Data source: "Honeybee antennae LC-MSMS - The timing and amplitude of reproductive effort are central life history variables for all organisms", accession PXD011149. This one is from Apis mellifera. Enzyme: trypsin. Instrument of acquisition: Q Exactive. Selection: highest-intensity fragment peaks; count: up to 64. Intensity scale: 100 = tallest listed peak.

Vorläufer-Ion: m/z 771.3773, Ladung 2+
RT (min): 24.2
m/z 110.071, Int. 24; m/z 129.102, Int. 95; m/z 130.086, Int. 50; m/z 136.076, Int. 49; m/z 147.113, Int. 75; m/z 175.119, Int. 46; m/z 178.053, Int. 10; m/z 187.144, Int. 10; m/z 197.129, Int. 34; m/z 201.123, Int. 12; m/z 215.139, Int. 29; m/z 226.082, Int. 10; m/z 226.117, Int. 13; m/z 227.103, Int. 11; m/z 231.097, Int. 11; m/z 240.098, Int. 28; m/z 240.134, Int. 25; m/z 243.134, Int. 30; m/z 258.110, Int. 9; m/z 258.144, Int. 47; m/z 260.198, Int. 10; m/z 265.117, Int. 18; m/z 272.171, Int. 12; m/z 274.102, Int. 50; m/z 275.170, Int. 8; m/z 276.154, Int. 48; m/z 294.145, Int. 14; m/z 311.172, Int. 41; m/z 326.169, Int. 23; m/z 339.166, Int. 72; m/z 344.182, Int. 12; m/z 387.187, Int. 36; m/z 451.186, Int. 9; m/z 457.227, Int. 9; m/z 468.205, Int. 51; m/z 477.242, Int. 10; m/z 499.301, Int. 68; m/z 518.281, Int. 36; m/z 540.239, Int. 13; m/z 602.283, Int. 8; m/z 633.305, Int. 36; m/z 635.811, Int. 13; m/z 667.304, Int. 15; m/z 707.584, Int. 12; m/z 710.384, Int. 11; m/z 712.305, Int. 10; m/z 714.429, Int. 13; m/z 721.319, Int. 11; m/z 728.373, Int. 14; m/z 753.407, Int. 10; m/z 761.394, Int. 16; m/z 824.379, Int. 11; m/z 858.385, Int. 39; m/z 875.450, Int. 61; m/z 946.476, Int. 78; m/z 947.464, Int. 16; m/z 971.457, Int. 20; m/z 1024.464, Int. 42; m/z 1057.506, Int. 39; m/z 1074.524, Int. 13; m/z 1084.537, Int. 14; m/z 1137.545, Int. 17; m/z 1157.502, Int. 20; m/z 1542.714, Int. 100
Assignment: [-17.0265]-QNLEQANKDLEEK
Assignment confidence: high
Chemical formula: C64H104N18O26
Calculated mass: 1540.7369 Da
Precursor error: +2.0 ppm
Matched intensity: 53%
Backbone bonds with an ion: 11 of 12
Observed mass: 1540.740 Da
Residues whose order the peaks leave open: Q1-N2
Assignments: 129.102 (y1-H2O+), 130.086 (y1-NH3+), 147.113 (y1+), 215.139 (internal LE-CO), 226.082 (b2+), 243.134 (internal LE), 258.144 (y2-H2O+), 276.154 (y2+), 311.172 (a3+), 339.166 (b3+), 387.187 (y3-H2O+), 451.186 (b4-NH3+), 468.205 (b4+), 518.281 (y4+), 633.305 (y5+), 667.304 (b6+), 761.394 (y6+), 875.450 (y7+), 946.476 (y8+), 1024.464 (b9+), 1057.506 (y9-NH3+), 1074.524 (y9+), 1137.545 (b10+)